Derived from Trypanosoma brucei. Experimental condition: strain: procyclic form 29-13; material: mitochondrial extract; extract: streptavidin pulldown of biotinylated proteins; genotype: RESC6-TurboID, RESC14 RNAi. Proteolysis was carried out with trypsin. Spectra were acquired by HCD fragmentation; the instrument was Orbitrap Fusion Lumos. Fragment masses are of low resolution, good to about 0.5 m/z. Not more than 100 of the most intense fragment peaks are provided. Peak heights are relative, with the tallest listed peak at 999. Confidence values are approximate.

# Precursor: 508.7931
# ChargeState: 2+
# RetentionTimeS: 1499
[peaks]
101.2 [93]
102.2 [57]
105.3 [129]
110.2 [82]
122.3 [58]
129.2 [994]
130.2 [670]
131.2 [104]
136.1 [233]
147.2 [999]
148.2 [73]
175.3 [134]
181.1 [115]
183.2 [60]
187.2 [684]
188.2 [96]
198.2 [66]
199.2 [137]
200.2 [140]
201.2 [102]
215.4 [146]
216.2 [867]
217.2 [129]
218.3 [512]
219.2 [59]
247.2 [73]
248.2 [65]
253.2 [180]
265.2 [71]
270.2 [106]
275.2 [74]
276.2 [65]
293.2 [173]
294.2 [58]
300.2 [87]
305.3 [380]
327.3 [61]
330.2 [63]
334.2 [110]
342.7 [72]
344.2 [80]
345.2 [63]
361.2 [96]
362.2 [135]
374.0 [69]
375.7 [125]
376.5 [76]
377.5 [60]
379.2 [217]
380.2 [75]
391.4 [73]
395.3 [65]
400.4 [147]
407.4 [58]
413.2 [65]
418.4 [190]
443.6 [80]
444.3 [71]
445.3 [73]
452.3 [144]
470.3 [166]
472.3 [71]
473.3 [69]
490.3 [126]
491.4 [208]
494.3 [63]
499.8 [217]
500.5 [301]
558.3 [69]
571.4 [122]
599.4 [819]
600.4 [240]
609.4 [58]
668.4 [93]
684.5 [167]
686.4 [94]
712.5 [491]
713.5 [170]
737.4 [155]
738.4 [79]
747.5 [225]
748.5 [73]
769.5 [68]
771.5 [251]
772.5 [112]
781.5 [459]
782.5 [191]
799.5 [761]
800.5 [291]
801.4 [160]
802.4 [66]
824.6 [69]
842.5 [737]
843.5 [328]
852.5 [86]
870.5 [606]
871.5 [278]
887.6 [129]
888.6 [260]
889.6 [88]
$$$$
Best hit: LRAEELSAK
Assignment confidence: secure
Monoisotopic mass: 1015.5662 Da | Bonds covered: 6 of 8 | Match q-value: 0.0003 | Taxon: Trypanosoma brucei | Neutral mass: 1015.572 Da
Marked peaks: 147.2 [y(1)], 218.3 [y(2)], 305.3 [y(3)], 418.4 [y(4)], 747.5 [y(7)], 270.2 [b(2)], 470.3 [b(4)], 599.4 [b(5)], 712.5 [b(6)], 799.5 [b(7)], 870.5 [b(8)], 129.2 [y(1)-H2O], 200.2 [y(2)-H2O], 253.2 [b(2)-NH3], 781.5 [b(7)-H2O], 852.5 [b(8)-H2O], 400.4 [y(4)-H2O or b(7)++], 452.3 [b(4)-H2O or y(8)++], 499.8 [parent-H2O++], 600.4 [b(5) isotope], 713.5 [b(6) isotope], 748.5 [y(7) isotope], 800.5 [b(7) isotope], 871.5 [b(8) isotope]